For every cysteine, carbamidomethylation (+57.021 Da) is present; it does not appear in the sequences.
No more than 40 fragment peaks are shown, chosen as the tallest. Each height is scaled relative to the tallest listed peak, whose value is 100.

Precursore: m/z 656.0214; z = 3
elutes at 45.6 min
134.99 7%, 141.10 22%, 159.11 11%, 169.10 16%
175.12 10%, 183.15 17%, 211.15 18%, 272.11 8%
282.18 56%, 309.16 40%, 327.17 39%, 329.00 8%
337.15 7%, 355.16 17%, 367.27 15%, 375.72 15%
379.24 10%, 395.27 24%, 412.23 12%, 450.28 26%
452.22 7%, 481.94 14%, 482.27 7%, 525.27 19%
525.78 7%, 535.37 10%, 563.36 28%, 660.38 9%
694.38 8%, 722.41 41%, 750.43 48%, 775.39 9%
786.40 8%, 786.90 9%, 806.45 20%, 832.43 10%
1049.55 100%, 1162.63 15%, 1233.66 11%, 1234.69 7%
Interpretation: (pyro)-QGSVPAPLALPSDPQLHQK
Conf.: good, 90%
PTMs: cyclisation to pyroglutamate on the N-terminus
Formula: C88H140N24O27
Backbone bonds with an ion: 8 of 18
Source protein: Autoimmune regulator (AIRE, O43918)
Observed mass: 1965.042 Da
Assigned peaks: 412.23 y3+; 750.43 y6+; 375.72 y6++; 1049.55 y9+; 525.27 y9++; 1162.63 y10+; 1233.66 y11+; 722.41 y13++; 806.45 y15++; 355.16 b4+; 452.22 b5+; 337.15 b4-H2O+; 327.17 a4+; 141.10 internal PA-CO; 169.10 internal PA; 183.15 internal PL-CO; 211.15 internal PL; 282.18 internal APL; 379.24 internal PAPL; 395.27 internal PLAL; 450.28 internal PAPLA; 563.36 internal PAPLAL

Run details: Sample origin: Homo sapiens. Fragmentation mode: HCD.